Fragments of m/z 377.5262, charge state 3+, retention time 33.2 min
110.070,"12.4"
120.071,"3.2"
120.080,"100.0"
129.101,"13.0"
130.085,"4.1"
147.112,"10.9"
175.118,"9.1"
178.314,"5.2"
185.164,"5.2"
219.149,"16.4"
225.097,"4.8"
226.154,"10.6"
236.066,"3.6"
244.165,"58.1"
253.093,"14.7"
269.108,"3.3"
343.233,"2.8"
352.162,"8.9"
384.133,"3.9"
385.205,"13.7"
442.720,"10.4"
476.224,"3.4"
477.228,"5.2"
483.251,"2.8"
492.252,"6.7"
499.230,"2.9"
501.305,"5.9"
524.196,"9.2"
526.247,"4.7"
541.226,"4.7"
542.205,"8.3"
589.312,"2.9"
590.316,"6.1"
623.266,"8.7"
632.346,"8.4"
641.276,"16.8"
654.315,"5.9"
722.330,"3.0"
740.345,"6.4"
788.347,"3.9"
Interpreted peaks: 147.112 -> y1, 244.165 -> y2, 343.233 -> y3, 501.305 -> y5, 632.346 -> y6, 385.205 -> y7(2+), 442.720 -> y8(2+), 492.252 -> y9(2+), 499.230 -> b4, 788.347 -> b7, 129.101 -> y1-H2O, 130.085 -> y1-NH3, 226.154 -> y2-H2O, 483.251 -> y9-H2O(2+), 219.149 -> a2, 225.097 -> int DH-CO, 253.093 -> int DH, 269.108 -> int HM, 352.162 -> int VDH, 384.133 -> int DHM, 110.070 -> imm H, 120.080 -> imm F
Match: FVDHMSAVPK (confidence 99%)
Chemical formula: C51H79N13O14S
Calculated mass: 1129.5590 Da
Matched intensity: 74%
Bonds covered: 8 of 9
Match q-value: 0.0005
Neutral mass: 1129.557 Da
Residues whose order the peaks leave open: S6-A7

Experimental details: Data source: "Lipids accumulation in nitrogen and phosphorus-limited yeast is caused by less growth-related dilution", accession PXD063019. The study's record names Yarrowia lipolytica and Rhodotorula toruloides. The sample: strain: IFO0880; material: cells; method: label-free data-dependent acquisition, Orbitrap Fusion Lumos. The protease here was trypsin. Fragmentation technique: HCD.